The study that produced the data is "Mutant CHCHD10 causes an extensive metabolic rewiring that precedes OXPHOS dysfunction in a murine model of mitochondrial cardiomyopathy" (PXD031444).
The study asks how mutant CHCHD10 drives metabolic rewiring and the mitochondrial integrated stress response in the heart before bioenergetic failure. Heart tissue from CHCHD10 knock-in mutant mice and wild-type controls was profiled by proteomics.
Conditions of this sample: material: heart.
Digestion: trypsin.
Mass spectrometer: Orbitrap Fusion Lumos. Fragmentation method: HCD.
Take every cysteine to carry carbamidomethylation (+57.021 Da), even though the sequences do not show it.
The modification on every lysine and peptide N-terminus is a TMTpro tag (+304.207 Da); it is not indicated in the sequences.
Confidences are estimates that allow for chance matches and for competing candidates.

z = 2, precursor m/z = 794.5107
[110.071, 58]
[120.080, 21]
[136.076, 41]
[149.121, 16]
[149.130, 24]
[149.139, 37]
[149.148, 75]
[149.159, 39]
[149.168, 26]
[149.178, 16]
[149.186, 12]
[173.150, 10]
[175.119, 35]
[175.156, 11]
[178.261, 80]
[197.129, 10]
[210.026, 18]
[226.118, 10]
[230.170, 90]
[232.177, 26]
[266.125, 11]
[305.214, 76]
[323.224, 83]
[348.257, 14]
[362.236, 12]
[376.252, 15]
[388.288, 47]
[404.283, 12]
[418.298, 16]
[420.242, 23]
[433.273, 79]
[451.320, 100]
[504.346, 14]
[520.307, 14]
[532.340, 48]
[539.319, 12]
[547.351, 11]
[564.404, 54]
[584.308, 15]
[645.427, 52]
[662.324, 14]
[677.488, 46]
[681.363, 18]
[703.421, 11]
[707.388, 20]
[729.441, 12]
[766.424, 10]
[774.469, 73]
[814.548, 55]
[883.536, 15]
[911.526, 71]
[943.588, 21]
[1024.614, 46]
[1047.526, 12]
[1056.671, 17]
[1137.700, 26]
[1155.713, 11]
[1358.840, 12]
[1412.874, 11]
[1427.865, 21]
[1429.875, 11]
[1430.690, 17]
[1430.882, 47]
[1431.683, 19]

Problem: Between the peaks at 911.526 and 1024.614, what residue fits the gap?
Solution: The peaks are 113.088 apart, matching leucine or isoleucine (L/I) with residue mass 113.084.

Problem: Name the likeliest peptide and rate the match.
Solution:
1. QVLEHLLK | 99%

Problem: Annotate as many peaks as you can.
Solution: 110.071 [H immonium], 305.214 [whole tag], 433.273 [b1], 451.320 [y1], 504.346 [a2], 532.340 [b2], 564.404 [y2], 645.427 [b3], 677.488 [y3], 774.469 [b4], 814.548 [y4], 883.536 [a5], 911.526 [b5], 943.588 [y5], 1024.614 [b6], 1056.671 [y6], 1137.700 [b7]